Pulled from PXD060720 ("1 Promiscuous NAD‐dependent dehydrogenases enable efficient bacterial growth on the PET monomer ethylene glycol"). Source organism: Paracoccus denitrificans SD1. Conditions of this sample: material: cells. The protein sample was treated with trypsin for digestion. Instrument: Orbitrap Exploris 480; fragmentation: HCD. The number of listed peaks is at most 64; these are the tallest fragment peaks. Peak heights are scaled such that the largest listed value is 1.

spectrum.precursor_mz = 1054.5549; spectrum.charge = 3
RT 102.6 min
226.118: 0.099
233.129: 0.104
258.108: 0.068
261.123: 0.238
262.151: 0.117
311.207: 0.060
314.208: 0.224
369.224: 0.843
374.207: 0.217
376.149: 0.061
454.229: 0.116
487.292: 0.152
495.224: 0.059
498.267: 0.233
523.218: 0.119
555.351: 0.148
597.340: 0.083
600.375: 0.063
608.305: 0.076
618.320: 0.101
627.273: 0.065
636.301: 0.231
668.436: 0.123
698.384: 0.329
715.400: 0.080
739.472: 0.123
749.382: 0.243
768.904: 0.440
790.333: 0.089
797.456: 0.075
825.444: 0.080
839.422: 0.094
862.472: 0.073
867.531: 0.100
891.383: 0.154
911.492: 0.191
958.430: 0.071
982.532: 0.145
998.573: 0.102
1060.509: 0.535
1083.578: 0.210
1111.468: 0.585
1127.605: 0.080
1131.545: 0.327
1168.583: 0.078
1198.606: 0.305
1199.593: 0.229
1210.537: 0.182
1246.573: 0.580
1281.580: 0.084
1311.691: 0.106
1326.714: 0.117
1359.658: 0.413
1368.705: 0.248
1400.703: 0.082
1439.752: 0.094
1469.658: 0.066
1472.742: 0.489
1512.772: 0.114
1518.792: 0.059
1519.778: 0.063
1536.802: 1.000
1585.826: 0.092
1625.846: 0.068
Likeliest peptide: TLVIGALAQMEQAGELPAGLDTANVTVEPPR (99%)
Mods: none
Calculated mass: 3160.6438 Da
Matched intensity: 49%
Protein's organism: Paracoccus denitrificans
Annotation:
226.118: 0.099 internal PAG
233.129: 0.104 n/a
258.108: 0.068 internal EQ
261.123: 0.238 n/a
262.151: 0.117 n/a
311.207: 0.060 n/a
314.208: 0.224 b3
369.224: 0.843 y3
374.207: 0.217 n/a
376.149: 0.061 n/a
454.229: 0.116 internal PAGLD
487.292: 0.152 n/a
495.224: 0.059 n/a
498.267: 0.233 y4
523.218: 0.119 n/a
555.351: 0.148 b6
597.340: 0.083 y5
600.375: 0.063 n/a
608.305: 0.076 n/a
618.320: 0.101 n/a
627.273: 0.065 n/a
636.301: 0.231 n/a
668.436: 0.123 b7
698.384: 0.329 y6
715.400: 0.080 n/a
739.472: 0.123 b8
749.382: 0.243 n/a
768.904: 0.440 y15²⁺
790.333: 0.089 n/a
797.456: 0.075 y7
825.444: 0.080 y16²⁺
839.422: 0.094 n/a
862.472: 0.073 n/a
867.531: 0.100 b9
891.383: 0.154 n/a
911.492: 0.191 y8
958.430: 0.071 n/a
982.532: 0.145 y9
998.573: 0.102 b10
1060.509: 0.535 n/a
1083.578: 0.210 y10
1111.468: 0.585 n/a
1127.605: 0.080 b11
1131.545: 0.327 n/a
1168.583: 0.078 n/a
1198.606: 0.305 y11
1199.593: 0.229 n/a
1210.537: 0.182 n/a
1246.573: 0.580 n/a
1281.580: 0.084 n/a
1311.691: 0.106 y12
1326.714: 0.117 b13
1359.658: 0.413 n/a
1368.705: 0.248 y13
1400.703: 0.082 n/a
1439.752: 0.094 y14
1469.658: 0.066 n/a
1472.742: 0.489 n/a
1512.772: 0.114 b15
1518.792: 0.059 y15-H2O
1519.778: 0.063 y15-NH3
1536.802: 1.000 y15
1585.826: 0.092 n/a
1625.846: 0.068 b16
Likely interfering peptide: LVGSSPILFDEQGGFFTSAVGYTYSYDSR, charge 3, m/z 1055.17; its peaks: 262.151 [y2] | 627.273 [y5] | 790.333 [y6] | 891.383 [y7] | 1111.468 [y9] | 1210.537 [y10] | 1281.580 [y11] | 1400.703 [b14] | 1469.658 [y13]